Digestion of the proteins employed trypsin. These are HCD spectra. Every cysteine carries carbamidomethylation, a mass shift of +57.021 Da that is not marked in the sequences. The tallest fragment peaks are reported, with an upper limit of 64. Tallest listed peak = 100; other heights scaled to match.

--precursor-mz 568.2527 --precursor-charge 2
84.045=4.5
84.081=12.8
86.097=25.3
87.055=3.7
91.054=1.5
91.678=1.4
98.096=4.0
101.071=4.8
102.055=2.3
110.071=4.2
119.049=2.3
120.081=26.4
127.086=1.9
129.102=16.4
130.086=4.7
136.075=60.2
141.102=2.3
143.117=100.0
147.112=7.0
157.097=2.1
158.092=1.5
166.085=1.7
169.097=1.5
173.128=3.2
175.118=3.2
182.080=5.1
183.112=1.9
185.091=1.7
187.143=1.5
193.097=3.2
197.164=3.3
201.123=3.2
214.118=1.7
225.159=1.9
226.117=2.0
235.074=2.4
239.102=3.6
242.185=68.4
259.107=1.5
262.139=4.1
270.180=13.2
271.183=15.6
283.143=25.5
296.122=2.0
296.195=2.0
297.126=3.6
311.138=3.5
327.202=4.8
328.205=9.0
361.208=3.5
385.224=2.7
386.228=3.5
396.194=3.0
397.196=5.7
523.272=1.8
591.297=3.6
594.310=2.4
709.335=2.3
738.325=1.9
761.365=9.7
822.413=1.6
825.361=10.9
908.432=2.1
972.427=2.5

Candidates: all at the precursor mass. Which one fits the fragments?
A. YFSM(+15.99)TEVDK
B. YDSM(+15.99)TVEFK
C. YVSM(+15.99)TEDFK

A, peptide YFSM(+15.99)TEVDK.

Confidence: 0.99
Matched peaks:
84.045,Imm-E-H2O
84.081,Imm-K-NH3
102.055,Imm-E
120.081,Imm-F
129.102,y1-H2O
130.086,y1-NH3
136.075,Imm-Y
147.112,y1
262.139,y2
283.143,a2
311.138,b2
361.208,y3
591.297,y5
738.325,y6
761.365,y7-CH4SO
825.361,y7
908.432,y8-CH4SO
972.427,y8